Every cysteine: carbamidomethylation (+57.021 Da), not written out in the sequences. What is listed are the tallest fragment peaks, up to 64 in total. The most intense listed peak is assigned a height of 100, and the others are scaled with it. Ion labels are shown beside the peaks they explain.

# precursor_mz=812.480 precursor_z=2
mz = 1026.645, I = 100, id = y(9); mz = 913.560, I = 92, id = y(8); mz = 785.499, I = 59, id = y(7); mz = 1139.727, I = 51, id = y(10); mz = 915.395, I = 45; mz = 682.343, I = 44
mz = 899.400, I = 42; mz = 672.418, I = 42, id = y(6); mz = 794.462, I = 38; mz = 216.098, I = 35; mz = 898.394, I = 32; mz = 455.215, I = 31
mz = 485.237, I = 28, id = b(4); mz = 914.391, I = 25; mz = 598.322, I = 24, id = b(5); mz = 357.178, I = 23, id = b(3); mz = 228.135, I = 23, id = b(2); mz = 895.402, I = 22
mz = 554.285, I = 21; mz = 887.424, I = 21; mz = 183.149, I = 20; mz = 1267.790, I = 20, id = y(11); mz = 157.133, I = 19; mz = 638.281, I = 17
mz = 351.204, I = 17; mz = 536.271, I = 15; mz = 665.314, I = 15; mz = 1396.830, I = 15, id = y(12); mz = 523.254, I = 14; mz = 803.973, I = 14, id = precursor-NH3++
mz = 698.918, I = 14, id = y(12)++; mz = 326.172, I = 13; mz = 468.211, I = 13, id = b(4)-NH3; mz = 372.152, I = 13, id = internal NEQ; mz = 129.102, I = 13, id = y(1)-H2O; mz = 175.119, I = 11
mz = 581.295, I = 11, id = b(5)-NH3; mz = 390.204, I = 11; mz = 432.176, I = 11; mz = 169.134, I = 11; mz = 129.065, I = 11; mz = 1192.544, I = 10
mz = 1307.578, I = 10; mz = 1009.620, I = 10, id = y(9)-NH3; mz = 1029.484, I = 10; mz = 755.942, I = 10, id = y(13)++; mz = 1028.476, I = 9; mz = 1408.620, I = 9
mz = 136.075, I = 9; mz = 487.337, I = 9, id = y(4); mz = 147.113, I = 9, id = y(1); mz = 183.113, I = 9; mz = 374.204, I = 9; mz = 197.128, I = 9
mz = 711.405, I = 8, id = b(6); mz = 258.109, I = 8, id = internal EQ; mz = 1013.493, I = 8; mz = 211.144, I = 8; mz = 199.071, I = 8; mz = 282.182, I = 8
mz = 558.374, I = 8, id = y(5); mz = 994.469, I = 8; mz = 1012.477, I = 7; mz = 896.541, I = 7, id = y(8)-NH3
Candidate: LNEQLLQINAALRK
Estimated confidence: very high
Modified residues: none; Calculated mass: 1622.9468 Da; Protein match: Protein FLUORESCENT IN BLUE LIGHT, chloroplastic (KIW84_045689, A0A9D5AX20); Residues: 139-152; Stretches of unproven order: A11-R13

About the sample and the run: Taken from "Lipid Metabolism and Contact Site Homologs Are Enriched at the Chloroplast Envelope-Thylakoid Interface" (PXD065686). Taxon: Lathyrus oleraceus. Recorded for this sample: material: chloroplast membrane fraction; extract: sucrose gradient membrane fraction, in-gel tryptic digest. Proteins were subjected to digestion with trypsin. Acquisition instrument: Orbitrap Eclipse.